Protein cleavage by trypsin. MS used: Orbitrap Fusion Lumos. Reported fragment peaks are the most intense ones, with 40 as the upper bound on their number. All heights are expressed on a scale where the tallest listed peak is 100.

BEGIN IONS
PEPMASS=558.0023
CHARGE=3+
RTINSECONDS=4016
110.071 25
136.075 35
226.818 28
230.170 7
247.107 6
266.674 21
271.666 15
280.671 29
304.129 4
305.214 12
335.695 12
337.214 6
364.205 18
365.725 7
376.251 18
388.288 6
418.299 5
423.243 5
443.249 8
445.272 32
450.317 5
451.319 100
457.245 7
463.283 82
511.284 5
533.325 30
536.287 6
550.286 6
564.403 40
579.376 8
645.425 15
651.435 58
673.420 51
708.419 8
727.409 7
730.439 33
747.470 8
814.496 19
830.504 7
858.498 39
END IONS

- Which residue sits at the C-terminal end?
  It is lysine (K).

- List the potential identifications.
  [TMTpro]-ASPLGQYSLK[TMTpro] (0.99)

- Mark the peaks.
  y1: 451.32
y2: 564.40
y3: 651.44
y4: 814.50
b1: 376.25
b2: 463.28
b4: 673.42
b5: 730.44
b6: 858.50
b2-18: 445.27
a4: 645.43
a6: 830.50
Y immonium: 136.08
cleaved tag: 305.21

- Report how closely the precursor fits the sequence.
  The m/z should be 558.0024 in theory, so the error is -0.1 ppm.